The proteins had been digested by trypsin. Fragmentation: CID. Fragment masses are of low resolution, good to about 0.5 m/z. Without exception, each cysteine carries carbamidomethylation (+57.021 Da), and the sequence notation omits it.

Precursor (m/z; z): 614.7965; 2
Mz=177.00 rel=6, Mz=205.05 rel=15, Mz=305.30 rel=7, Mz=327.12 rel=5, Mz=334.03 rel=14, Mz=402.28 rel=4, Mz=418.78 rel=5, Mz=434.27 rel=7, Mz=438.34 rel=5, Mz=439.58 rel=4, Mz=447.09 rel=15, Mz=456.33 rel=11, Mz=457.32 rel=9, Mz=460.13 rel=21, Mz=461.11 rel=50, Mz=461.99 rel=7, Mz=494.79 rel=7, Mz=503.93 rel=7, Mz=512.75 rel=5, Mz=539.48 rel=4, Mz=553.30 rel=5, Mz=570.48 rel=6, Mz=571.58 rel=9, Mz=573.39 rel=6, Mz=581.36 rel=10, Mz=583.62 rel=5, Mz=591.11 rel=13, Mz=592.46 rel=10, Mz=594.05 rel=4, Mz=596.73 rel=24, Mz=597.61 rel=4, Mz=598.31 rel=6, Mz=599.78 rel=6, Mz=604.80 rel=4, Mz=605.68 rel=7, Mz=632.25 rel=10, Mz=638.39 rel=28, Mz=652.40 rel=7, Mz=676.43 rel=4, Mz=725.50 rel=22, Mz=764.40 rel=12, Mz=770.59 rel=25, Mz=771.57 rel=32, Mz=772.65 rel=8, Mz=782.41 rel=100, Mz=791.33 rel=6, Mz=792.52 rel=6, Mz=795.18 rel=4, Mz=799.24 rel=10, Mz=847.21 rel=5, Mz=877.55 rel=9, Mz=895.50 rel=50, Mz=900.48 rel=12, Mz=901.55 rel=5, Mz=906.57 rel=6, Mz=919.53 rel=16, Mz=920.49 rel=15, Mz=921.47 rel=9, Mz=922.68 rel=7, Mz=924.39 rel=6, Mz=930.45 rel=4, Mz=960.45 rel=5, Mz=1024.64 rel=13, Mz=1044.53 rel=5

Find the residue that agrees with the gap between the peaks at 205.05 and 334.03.
Gap of 128.98 observed, consistent with residue mass 129.04 for glutamate (E).

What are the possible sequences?
GFEIGSGFEGTK (prob. 99%)

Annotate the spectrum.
{"177.00": "a2", "205.05": "b2", "305.30": "y3", "334.03": "b3", "434.27": "y4", "447.09": "b4", "512.75": "y10(2+)", "573.39": "b6-H2O", "581.36": "y5", "591.11": "b6", "638.39": "y6", "725.50": "y7", "764.40": "y8-H2O", "782.41": "y8", "877.55": "y9-H2O", "895.50": "y9", "906.57": "b9-H2O", "924.39": "b9", "1024.64": "y10"}

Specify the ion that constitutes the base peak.
The peak at m/z 782.41 is y8: the last 8 residues (GSGFEGTK), charge 1+.

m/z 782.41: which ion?
The annotation at m/z 782.41 is y8, which stands for the last 8 residues (GSGFEGTK), charge 1+.